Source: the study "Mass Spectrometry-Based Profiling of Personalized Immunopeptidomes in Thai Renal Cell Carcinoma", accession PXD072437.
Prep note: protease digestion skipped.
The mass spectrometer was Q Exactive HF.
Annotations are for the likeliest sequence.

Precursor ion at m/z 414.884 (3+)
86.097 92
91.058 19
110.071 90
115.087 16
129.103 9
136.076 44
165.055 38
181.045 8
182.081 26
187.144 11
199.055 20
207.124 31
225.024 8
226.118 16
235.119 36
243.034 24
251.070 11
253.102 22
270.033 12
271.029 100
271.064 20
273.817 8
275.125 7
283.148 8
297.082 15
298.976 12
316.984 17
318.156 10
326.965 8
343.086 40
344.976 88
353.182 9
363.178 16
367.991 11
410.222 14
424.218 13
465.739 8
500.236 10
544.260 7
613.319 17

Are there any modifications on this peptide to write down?
The answer is no.

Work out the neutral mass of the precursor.
The calculation (m/z − 1.00728) × 3 returns 1241.630 Da.

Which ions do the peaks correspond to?
182.081 y1, 226.118 b2, 363.178 b3, 500.236 b4, 613.319 b5, 424.218 b7++, 465.739 b8-H2O++, 86.097 imm L/I, 110.071 imm H, 136.076 imm Y

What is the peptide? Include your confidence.
PQHHLPHTIY (0.99)

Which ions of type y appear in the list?
y1.

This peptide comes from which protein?
Fibronectin type III domain-containing protein 3B (FNDC3B, Q53EP0), residues 157 to 166.